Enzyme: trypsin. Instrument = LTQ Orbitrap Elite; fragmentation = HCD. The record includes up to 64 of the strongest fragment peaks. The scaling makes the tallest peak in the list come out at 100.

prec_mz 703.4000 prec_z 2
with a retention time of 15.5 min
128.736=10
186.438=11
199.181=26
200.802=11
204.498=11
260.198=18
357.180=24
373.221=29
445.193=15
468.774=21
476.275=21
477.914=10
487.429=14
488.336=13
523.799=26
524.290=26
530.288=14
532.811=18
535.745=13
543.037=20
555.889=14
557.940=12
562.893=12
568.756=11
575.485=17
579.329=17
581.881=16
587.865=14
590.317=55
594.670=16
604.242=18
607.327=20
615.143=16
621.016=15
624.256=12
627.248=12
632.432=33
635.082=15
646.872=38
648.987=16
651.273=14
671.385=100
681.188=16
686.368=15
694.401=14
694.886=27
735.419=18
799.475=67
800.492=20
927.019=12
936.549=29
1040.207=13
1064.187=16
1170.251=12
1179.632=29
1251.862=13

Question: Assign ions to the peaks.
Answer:
199.181	a2
357.180	internal-LDQ
373.221	y3
468.774	y8^2
523.799	y9-H2O^2
524.290	y9-NH3^2
532.811	y9^2
579.329	a5
590.317	y10^2
607.327	b5
646.872	y11^2
671.385	y6
694.401	parent-H2O^2
694.886	parent-NH3^2
735.419	b6
799.475	y7
936.549	y8
1179.632	y10

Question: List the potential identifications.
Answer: LLDQHKGQLPTR [99%]

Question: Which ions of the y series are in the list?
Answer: y3, y6, y7, y8, y9, y10 and y11.